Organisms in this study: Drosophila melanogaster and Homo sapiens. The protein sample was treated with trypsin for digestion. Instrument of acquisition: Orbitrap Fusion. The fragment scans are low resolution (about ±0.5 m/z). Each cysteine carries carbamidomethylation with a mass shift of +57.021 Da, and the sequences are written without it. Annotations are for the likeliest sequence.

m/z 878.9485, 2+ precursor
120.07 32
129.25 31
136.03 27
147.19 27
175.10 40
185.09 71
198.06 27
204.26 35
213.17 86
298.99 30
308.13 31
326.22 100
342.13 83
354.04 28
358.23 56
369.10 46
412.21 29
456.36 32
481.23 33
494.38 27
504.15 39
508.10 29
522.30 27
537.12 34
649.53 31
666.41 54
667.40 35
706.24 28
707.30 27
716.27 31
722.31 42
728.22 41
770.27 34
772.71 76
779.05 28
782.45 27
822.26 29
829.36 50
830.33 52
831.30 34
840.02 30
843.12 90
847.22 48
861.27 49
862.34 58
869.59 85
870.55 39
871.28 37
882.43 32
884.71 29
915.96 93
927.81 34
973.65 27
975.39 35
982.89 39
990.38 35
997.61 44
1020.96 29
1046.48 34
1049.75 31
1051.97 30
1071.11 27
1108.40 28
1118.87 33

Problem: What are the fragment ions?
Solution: 147.19 (y1), 185.09 (a2), 204.26 (y2), 213.17 (b2), 308.13 (b3-H2O), 326.22 (b3), 494.38 (b5-H2O), 716.27 (y13++), 722.31 (y6), 822.26 (y15++)

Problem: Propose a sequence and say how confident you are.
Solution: IVLVSSLEGHCQTEGK 0.99

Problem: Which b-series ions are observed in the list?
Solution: b2 and b3.